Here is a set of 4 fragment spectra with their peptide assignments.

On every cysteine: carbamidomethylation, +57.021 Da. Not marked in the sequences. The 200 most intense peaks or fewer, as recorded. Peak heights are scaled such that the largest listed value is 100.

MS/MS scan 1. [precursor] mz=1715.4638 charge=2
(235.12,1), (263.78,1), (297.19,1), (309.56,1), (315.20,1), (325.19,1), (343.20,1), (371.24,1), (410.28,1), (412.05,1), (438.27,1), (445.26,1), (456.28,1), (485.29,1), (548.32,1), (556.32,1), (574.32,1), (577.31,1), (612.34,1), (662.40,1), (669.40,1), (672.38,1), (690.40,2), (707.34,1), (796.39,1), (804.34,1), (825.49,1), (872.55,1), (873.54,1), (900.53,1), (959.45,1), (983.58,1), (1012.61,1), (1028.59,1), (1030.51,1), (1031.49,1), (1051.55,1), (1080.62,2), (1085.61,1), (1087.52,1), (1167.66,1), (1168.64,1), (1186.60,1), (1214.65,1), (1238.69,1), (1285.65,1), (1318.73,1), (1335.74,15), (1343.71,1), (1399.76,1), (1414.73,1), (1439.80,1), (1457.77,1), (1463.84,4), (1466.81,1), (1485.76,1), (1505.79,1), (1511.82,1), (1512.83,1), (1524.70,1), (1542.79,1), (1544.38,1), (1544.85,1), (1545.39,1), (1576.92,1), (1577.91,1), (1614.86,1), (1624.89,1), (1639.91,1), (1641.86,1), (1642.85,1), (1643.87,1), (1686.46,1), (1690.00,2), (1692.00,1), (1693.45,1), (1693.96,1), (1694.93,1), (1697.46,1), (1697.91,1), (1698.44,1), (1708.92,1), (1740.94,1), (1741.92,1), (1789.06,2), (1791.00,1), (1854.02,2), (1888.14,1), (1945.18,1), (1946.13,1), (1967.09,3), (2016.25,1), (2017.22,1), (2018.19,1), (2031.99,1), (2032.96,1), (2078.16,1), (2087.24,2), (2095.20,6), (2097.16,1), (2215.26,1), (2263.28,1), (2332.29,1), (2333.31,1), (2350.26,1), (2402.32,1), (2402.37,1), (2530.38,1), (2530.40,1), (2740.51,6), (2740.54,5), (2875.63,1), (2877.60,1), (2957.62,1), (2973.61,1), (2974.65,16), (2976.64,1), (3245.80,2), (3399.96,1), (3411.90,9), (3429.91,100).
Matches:
* IAGTIPHPIQGEEAAGVVLLKPASPGTGVIAGGPVR, probable, 90%
Modifications: none | Theoretical neutral mass: 3428.9144 Da
Marked peaks:
m/z 297.19: internal KPA
m/z 315.20: a4
m/z 325.19: b4-H2O
m/z 343.20: b4
m/z 371.24: y3
m/z 410.28: internal LKPA
m/z 438.27: b5-H2O
m/z 445.26: internal IPHP
m/z 456.28: b5
m/z 485.29: y5
m/z 556.32: y6
m/z 662.40: a7
m/z 669.40: y7
m/z 672.38: b7-H2O
m/z 690.40: b7
m/z 825.49: y9
m/z 900.53: b9
m/z 1028.59: b10
m/z 1080.62: y12
m/z 1085.61: b11
m/z 1167.66: y13
m/z 1214.65: b12
m/z 1238.69: y14
m/z 1318.73: y15-NH3
m/z 1335.74: y15
m/z 1343.71: b13
m/z 1414.73: b14
m/z 1463.84: y16
m/z 1485.76: b15
m/z 1542.79: b16
m/z 1544.38: y32^2+
m/z 1576.92: y17
m/z 1577.91: y17 iso1
m/z 1641.86: b17
m/z 1642.85: b17 iso1
m/z 1643.87: b17 iso2
m/z 1690.00: y18
m/z 1740.94: b18
m/z 1789.06: y19
m/z 1854.02: b19
m/z 1888.14: y20
m/z 1945.18: y21
m/z 1967.09: b20
m/z 2078.16: b21-NH3
m/z 2087.24: y23
m/z 2095.20: b21
m/z 2263.28: b23
m/z 2332.29: b24-H2O
m/z 2333.31: b24-H2O iso1
m/z 2402.32: y26
m/z 2530.40: y27
m/z 2740.54: y29
m/z 2877.60: y30
m/z 2957.62: y31-NH3
m/z 2974.65: y31
m/z 3245.80: y34

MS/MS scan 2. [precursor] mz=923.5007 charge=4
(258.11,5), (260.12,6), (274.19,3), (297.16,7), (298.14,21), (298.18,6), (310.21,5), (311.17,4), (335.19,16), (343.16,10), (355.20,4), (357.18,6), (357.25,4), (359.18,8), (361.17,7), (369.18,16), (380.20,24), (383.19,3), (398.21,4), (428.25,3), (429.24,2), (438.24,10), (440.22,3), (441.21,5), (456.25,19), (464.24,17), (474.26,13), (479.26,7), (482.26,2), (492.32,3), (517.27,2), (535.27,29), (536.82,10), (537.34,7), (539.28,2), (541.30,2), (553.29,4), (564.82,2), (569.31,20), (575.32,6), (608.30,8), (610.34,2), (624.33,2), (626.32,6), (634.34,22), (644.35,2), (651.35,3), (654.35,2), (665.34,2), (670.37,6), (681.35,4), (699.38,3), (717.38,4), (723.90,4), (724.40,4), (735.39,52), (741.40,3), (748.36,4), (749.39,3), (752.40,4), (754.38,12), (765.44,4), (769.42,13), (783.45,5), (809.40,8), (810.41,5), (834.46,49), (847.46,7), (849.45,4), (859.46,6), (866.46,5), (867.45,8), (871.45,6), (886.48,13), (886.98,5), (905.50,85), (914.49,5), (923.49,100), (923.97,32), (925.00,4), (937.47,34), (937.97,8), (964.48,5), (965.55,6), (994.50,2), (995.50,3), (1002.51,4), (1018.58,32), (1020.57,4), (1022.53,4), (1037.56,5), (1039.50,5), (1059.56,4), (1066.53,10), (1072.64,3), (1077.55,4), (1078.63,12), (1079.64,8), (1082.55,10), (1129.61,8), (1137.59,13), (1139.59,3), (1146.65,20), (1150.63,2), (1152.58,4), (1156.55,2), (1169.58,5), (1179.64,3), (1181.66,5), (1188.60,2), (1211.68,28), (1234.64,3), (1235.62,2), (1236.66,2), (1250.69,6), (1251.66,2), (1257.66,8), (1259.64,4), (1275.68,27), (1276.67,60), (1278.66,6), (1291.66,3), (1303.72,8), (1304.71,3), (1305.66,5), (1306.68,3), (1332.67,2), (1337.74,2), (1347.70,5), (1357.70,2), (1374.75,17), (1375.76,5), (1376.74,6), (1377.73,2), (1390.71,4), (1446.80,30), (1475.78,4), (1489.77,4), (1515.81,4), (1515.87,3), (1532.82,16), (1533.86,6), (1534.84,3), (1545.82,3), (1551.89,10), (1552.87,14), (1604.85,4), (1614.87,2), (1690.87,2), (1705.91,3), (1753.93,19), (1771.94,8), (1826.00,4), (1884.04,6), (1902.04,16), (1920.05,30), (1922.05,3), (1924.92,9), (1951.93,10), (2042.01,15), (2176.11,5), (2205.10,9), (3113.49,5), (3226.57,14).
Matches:
* ITTGTPVITVKPNSAAPEAAPAAGTVEQLAVTVAETSK, probable, 90%
Modifications: none | Theoretical neutral mass: 3689.9727 Da
Marked peaks:
m/z 258.11: internal EQ
m/z 260.12: internal TTG
m/z 297.16: internal PAAG
m/z 298.14: internal APE
m/z 298.18: b3-H2O
m/z 310.21: internal PVI
m/z 311.17: internal AAPA
m/z 335.19: y3
m/z 355.20: b4-H2O
m/z 357.18: internal VEQ
m/z 361.17: internal TTGT
m/z 369.18: internal AAPE
m/z 398.21: internal PAAGT
m/z 441.21: internal PNSAA
m/z 456.25: b5-H2O
m/z 464.24: y4
m/z 474.26: b5
m/z 517.27: y5-H2O
m/z 535.27: y5
m/z 553.29: b6-H2O
m/z 564.82: y11-H2O^2+
m/z 634.34: y6
m/z 670.37: b7
m/z 717.38: y7-H2O
m/z 735.39: y7
m/z 765.44: b8-H2O
m/z 834.46: y8
m/z 886.48: y18^2+
m/z 886.98: y18^2+ iso1
m/z 905.50: y9
m/z 1018.58: y10
m/z 1129.61: y11-NH3
m/z 1146.65: y11
m/z 1150.63: b25-NH3^2+
m/z 1257.66: y12-H2O
m/z 1275.68: y12
m/z 1374.75: y13
m/z 1375.76: y13 iso1
m/z 1475.78: y14
m/z 1515.81: y15-NH3
m/z 1532.82: y15
m/z 1533.86: b16-H2O
m/z 1534.84: b16-NH3
m/z 1551.89: b16
m/z 1753.93: y18-H2O
m/z 1771.94: y18
m/z 1902.04: b20-H2O
m/z 1920.05: b20

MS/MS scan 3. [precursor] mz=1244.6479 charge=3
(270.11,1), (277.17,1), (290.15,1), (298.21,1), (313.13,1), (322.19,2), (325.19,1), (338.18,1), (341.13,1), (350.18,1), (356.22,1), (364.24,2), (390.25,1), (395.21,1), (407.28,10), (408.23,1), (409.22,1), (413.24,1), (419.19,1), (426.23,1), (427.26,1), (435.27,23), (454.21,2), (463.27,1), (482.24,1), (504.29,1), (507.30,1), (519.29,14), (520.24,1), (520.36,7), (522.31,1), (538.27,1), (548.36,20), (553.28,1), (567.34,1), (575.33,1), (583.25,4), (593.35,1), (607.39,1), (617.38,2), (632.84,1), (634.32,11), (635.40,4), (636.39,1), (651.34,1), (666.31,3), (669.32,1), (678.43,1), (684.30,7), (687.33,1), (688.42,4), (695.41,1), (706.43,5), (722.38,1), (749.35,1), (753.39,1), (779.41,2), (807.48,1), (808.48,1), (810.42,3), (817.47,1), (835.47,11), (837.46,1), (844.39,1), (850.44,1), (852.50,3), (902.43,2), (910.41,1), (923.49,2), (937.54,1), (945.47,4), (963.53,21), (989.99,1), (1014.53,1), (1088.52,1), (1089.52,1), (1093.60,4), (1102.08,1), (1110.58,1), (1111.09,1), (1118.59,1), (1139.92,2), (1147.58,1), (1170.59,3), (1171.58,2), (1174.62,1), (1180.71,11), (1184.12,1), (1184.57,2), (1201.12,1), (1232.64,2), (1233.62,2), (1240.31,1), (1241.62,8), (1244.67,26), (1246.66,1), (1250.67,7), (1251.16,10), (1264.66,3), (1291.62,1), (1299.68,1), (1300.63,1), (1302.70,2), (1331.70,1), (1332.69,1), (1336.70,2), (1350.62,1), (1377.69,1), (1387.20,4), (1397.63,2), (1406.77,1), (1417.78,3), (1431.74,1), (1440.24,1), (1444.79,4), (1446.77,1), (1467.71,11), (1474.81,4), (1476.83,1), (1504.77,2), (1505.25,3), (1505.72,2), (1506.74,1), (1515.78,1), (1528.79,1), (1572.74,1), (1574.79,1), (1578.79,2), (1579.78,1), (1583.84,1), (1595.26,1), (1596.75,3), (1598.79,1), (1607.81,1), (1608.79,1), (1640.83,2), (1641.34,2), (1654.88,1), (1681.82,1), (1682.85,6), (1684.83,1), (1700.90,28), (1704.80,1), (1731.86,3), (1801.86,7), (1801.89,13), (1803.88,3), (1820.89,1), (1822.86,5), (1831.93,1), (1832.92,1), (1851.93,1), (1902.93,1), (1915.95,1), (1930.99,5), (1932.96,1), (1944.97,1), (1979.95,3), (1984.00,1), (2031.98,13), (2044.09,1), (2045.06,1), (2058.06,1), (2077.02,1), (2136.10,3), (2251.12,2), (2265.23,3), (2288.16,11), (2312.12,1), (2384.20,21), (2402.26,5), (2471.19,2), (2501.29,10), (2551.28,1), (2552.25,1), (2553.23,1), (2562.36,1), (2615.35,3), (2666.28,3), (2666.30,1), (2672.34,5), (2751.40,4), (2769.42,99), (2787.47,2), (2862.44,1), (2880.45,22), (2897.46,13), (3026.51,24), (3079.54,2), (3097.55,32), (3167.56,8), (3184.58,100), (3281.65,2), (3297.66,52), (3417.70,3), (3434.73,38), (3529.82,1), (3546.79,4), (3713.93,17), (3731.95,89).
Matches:
* IALHLSAEQPGDVLPLVRPEEPEAPQPVDDSLSGR, secure, 99%
Modifications: none | Theoretical neutral mass: 3730.9166 Da
Marked peaks:
m/z 270.11: internal PGD
m/z 298.21: b3
m/z 322.19: internal ALH
m/z 325.19: internal QPV
m/z 338.18: internal HLS
m/z 364.24: internal LHL
m/z 407.28: a4
m/z 409.22: internal HLSA
m/z 435.27: b4
m/z 519.29: y5
m/z 520.36: a5
m/z 548.36: b5
m/z 617.38: b6-H2O
m/z 634.32: y6
m/z 678.43: a7
m/z 688.42: b7-H2O
m/z 706.43: b7
m/z 749.35: y7
m/z 807.48: a8
m/z 817.47: b8-H2O
m/z 835.47: b8
m/z 945.47: y9
m/z 963.53: b9
m/z 1170.59: y11
m/z 1201.12: y22^2+
m/z 1232.64: b12
m/z 1241.62: y12
m/z 1250.67: y23^2+
m/z 1251.16: y23^2+ iso1
m/z 1331.70: b13
m/z 1336.70: y25^2+
m/z 1440.24: y27-H2O^2+
m/z 1444.79: b14
m/z 1467.71: y14
m/z 1504.77: y28-H2O^2+
m/z 1505.25: y28-H2O^2+ iso1
m/z 1596.75: y15
m/z 1640.83: y31-NH3^2+
m/z 1641.34: y31-NH3^2+ iso1
m/z 1822.86: y17
m/z 2265.23: b21
m/z 2288.16: y21
m/z 2384.20: y22-NH3
m/z 2562.36: b24
m/z 2615.35: y24
m/z 2672.34: y25
m/z 2751.40: y26-H2O
m/z 2769.42: y26
m/z 2787.47: b26
m/z 2880.45: y27-NH3
m/z 2897.46: y27
m/z 3026.51: y28
m/z 3079.54: y29-H2O
m/z 3097.55: y29
m/z 3167.56: y30-NH3
m/z 3184.58: y30
m/z 3297.66: y31
m/z 3417.70: y32-NH3
m/z 3434.73: y32
m/z 3529.82: y33-H2O
m/z 3731.95: parent

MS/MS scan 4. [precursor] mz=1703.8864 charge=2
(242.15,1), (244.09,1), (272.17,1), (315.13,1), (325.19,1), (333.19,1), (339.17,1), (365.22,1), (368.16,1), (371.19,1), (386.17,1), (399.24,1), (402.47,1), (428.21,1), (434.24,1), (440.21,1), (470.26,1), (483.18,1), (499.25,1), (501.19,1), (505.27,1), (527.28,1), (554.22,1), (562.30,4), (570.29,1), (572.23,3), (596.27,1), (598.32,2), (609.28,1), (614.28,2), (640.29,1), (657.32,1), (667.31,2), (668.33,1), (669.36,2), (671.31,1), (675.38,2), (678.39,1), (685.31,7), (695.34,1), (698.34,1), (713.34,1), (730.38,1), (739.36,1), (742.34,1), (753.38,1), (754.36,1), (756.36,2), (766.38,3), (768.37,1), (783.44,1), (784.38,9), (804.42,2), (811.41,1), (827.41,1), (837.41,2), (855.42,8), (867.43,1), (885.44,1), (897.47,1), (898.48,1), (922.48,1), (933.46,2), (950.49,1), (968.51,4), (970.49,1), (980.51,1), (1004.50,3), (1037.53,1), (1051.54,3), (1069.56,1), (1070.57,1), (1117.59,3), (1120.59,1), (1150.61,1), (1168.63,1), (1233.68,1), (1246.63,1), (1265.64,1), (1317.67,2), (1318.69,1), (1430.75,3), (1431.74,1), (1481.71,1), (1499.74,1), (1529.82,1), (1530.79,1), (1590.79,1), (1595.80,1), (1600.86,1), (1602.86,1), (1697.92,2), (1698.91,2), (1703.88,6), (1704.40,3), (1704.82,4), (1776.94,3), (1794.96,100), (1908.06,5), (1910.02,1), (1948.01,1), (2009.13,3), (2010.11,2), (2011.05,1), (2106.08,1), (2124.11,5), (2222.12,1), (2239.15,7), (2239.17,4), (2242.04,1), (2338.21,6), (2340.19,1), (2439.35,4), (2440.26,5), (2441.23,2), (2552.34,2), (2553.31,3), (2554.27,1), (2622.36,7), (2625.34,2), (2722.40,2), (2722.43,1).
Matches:
* ADAGGEALVALTVDDTIPPAVLAEIAEEIGATSAR, secure, 99%
Modifications: none | Theoretical neutral mass: 3405.7515 Da
Marked peaks:
m/z 242.15: internal IGA
m/z 244.09: internal DAG
m/z 315.13: b4
m/z 333.19: y3
m/z 365.22: internal PPAV
m/z 371.19: internal GEAL
m/z 434.24: y4
m/z 483.18: b6-H2O
m/z 501.19: b6
m/z 505.27: y5
m/z 554.22: b7-H2O
m/z 562.30: y6
m/z 572.23: b7
m/z 657.32: a8
m/z 667.31: b8-H2O
m/z 675.38: y7
m/z 685.31: b8
m/z 766.38: b9-H2O
m/z 784.38: b9
m/z 804.42: y8
m/z 837.41: b10-H2O
m/z 855.42: b10
m/z 933.46: y9
m/z 950.49: b11-H2O
m/z 968.51: b11
m/z 1004.50: y10
m/z 1051.54: b12-H2O
m/z 1069.56: b12
m/z 1117.59: y11
m/z 1150.61: b13-H2O
m/z 1168.63: b13
m/z 1246.63: y12
m/z 1265.64: b14-H2O
m/z 1317.67: y13
m/z 1430.75: y14
m/z 1481.71: b16-H2O
m/z 1499.74: b16
m/z 1529.82: y15
m/z 1600.86: y16
m/z 1697.92: y17
m/z 1698.91: y17 iso1
m/z 1703.88: parent^2+
m/z 1704.40: parent^2+ iso1
m/z 1776.94: y18-H2O
m/z 1794.96: y18
m/z 1908.06: y19
m/z 2009.13: y20
m/z 2106.08: y21-H2O
m/z 2124.11: y21
m/z 2222.12: y22-NH3
m/z 2239.15: y22
m/z 2338.21: y23
m/z 2552.34: y25
m/z 2722.43: y27

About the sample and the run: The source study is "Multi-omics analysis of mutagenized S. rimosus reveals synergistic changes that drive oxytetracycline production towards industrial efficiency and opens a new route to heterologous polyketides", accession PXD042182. In terms of species, the sample is from Streptomyces rimosus subsp. rimosus. Digest: trypsin. Source instrument: Q Exactive HF. Multiply charged fragments may be listed at their singly charged m/z, since the data were charge-deconvoluted.